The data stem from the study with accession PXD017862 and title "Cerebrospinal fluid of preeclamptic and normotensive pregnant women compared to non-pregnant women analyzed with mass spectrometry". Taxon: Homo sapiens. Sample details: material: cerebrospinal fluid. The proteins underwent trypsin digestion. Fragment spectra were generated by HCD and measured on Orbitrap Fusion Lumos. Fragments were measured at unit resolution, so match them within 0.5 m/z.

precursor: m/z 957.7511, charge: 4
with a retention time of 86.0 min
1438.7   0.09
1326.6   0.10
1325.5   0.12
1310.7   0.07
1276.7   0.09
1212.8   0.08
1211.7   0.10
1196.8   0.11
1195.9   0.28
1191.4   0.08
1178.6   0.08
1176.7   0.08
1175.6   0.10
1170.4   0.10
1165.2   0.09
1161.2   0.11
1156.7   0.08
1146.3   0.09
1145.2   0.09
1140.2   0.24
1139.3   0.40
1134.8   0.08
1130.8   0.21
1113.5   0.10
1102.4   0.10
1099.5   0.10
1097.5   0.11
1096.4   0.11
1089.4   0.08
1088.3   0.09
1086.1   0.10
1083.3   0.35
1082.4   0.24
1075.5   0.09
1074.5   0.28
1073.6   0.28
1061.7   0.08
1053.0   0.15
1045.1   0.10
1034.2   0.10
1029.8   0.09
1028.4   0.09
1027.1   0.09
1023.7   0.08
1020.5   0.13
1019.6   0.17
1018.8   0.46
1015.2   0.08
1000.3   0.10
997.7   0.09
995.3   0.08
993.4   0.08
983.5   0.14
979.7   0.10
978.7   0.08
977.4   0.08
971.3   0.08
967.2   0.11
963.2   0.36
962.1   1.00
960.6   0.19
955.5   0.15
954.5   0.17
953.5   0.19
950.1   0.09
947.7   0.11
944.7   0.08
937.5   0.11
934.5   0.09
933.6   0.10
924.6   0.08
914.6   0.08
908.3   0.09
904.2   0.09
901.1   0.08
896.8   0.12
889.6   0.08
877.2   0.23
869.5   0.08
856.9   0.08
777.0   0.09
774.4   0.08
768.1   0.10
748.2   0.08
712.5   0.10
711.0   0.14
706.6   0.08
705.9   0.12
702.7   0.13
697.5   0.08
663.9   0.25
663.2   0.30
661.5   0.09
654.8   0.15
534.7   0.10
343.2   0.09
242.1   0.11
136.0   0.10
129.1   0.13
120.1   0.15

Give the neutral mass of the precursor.
3826.975 Da, where the mass equals 4 times (m/z − 1.00728).

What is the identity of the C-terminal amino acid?
Arginine [R].

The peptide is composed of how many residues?
Peptide length = 35 residues.

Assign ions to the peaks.
661.5 is y7 | 774.4 is y8 +L | 889.6 is y9 +D | 960.6 is y10 +A | 1175.6 is y12 +SK | 1276.7 is y13 +T | 712.5 is y14^2+ +F | 877.2 is y17^2+ +EEA | 933.6 is y18^2+ +I | 962.1 is y19^2+ +G | 1018.8 is y20^2+ +L | 1139.3 is y22^2+ +LQ | 1195.9 is y23^2+ +L | 1161.2 is y32^3+ | 706.6 is b6 | 869.5 is b7 +Y | 983.5 is b8 +N | 1096.4 is b9 +L | 1325.5 is b11 +ND | 1438.7 is b12 +I | 924.6 is y18-H2O^2+ | 1029.8 is b18-H2O^2+ | 120.1 is immonium F | 136.0 is immonium Y | 1176.7 is y12 M+1 | 1326.6 is b11 M+1

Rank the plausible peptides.
FSISRDYNLNDILLQLGIEEAFTSKADLSGITGAR
How sure: very high, 99%

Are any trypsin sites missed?
2 skipped, after R5 and K25.

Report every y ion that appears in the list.
y7, y8, y9, y10, y12, y13, y14, y17, y18, y19, y20, y22, y23 and y32.

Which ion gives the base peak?
m/z 962.1 is labelled y19^2+, which refers to the last 19 residues (GIEEAFTSKADLSGITGAR), charge 2+.

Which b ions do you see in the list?
b6, b7, b8, b9, b11 and b12.